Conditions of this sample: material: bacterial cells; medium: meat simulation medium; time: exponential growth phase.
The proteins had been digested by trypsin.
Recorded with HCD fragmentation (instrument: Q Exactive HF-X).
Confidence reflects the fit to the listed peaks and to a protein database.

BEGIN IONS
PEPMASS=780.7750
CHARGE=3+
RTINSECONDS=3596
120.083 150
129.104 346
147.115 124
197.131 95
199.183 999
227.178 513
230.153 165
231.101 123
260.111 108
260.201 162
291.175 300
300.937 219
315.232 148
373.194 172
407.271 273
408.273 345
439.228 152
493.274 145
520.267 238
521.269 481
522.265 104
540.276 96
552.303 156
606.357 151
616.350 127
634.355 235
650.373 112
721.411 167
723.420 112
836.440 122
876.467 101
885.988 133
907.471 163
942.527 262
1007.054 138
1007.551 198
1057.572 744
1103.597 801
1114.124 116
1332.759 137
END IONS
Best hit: LLTELN(-17.03)DIITKPVADAYAQLR
ID confidence: fair, 70%
Lower-ranked matches: none
Precursor neutral mass: 2339.303 Da
Peak identities:
* 197.13 = int. PV
* 199.18 = a2
* 227.18 = b2
* 230.15 = int. TK
* 231.10 = int. TE
* 439.23 = int. LN(-17.03)DI
* 552.30 = y10²⁺
* 616.35 = y11²⁺
* 650.37 = y5
* 721.41 = y6
* 723.42 = y13²⁺
* 836.44 = y7
* 885.99 = y16²⁺
* 907.47 = y8
* 942.53 = y17²⁺
* 1007.05 = y18²⁺
* 1007.55 = y18²⁺ isotope
* 1057.57 = y19²⁺
* 1103.60 = y10
* 1114.12 = y20²⁺
* 1332.76 = y12